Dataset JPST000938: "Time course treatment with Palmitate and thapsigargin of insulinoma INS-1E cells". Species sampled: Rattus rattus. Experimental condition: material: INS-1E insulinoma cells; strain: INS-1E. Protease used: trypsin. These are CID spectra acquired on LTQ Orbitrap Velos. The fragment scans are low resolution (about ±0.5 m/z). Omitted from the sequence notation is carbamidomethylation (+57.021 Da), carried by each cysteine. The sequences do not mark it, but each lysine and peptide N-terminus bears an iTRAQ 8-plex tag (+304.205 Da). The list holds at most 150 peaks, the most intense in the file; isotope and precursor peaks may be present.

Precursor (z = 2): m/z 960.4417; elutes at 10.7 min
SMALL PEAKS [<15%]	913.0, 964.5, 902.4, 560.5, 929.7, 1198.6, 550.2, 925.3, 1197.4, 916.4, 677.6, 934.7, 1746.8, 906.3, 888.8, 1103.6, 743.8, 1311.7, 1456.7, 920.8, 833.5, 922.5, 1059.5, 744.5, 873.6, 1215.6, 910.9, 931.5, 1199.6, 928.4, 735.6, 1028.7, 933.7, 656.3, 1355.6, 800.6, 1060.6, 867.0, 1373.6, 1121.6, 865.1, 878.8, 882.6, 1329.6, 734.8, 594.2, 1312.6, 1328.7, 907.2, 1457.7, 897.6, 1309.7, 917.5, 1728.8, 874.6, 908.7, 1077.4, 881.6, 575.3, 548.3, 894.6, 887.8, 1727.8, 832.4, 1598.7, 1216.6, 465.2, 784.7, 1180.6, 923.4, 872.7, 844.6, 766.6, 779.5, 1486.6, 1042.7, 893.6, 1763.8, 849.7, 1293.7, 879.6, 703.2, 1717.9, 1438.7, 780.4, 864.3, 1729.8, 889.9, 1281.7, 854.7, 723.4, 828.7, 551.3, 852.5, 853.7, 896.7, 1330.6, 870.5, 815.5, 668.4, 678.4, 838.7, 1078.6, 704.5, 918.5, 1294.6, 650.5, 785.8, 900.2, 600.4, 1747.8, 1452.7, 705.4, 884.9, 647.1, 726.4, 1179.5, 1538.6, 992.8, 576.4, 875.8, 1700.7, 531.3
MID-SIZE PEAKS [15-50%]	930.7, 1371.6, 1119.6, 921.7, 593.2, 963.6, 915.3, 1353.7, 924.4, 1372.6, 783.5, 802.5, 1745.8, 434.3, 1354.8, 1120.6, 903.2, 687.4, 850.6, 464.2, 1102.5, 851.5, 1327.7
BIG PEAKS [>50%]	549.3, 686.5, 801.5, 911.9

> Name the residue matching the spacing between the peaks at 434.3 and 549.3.
Subtraction gives 115.0, which matches the residue mass of aspartate (D) (115.0).

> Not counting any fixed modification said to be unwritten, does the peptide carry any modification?
Negative.

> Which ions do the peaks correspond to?
464.2 (y3 +CER) | 593.2 (y4 +E) | 963.6 (y7 +LQE) | 1119.6 (y8 +R) | 560.5 (y8++) | 1371.6 (y10 +HD) | 1486.6 (y11 +D) | 434.3 (b1 +E) | 549.3 (b2 +D) | 801.5 (b4 +HD) | 1198.6 (b7 +RLQ) | 1327.7 (b8 +E) | 1456.7 (b9 +E) | 1745.8 (b11 +CE) | 873.6 (b11++) | 575.3 (y4-H2O) | 832.4 (y6-H2O) | 1102.5 (y8-NH3) | 531.3 (b2-H2O) | 668.4 (b3-H2O) | 783.5 (b4-H2O) | 1180.6 (b7-H2O) | 1309.7 (b8-H2O) | 1438.7 (b9-H2O) | 1598.7 (b10-H2O) | 1727.8 (b11-H2O) | 1728.8 (b11-NH3) | 1717.9 (a11) | 686.5 (y10++ or b3) | 465.2 (y3 isotope) | 550.2 (b2 isotope) | 594.2 (y4 isotope) | 802.5 (b4 isotope) | 964.5 (y7 isotope) | 1103.6 (y8-NH3 isotope) | 1120.6 (y8 isotope) | 1199.6 (b7 isotope) | 1328.7 (b8 isotope) | 1372.6 (y10 isotope) | 1457.7 (b9 isotope) | 1729.8 (b11-NH3 isotope) | 1746.8 (b11 isotope)

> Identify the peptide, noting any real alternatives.
EDHDRLQEECER - secure, 99%

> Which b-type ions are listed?
b1, b2, b4, b7, b8, b9 and b11.

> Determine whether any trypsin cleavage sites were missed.
1 altogether: after R5.

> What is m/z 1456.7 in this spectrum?
The ion b9 gives the peak at m/z 1456.7; it corresponds to the first 9 residues (EDHDRLQEE), charge 1+.

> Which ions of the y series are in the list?
y3, y4, y7, y8, y10 and y11.